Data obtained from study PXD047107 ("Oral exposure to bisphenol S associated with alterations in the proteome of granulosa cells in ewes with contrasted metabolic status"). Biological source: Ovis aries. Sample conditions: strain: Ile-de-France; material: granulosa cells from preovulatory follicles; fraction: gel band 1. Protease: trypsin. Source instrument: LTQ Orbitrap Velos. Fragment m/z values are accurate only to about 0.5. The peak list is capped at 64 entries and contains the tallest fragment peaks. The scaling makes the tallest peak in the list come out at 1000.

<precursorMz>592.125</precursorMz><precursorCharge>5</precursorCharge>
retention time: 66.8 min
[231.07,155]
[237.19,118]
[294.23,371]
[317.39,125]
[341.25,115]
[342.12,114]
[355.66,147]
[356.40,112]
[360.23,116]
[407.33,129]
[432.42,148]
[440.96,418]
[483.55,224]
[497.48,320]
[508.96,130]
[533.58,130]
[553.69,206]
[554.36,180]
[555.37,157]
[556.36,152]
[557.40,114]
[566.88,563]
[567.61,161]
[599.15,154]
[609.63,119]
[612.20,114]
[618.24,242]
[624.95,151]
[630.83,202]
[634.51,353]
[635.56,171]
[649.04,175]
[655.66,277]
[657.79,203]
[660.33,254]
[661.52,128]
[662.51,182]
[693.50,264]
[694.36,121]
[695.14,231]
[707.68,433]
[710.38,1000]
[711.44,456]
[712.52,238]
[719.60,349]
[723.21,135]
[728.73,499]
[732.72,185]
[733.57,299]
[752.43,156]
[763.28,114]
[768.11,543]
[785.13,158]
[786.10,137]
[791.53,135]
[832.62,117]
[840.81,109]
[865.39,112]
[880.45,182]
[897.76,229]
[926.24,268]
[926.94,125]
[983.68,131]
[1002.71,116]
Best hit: KGEEEHLGILGPQLHADVGDKVNIIFK [0.99]
Molecular formula: C133H214N36O40
Monoisotopic mass: 2955.5818 Da
Fragment ions:
ion	m/z
y2 +FK	294.23
y3 +I	407.33
y5 +NI	634.51
y6 +V	733.57
y13(2+)	728.73
y14(2+) +L	785.13
y16(2+) +PQ	897.76
y17(2+) +G	926.24
b6	710.38
b8 +LG	880.45
b8(2+)	440.96
b9(2+) +I	497.48
b13(2+)	695.14
y5 13C	635.56
b6 13C	711.44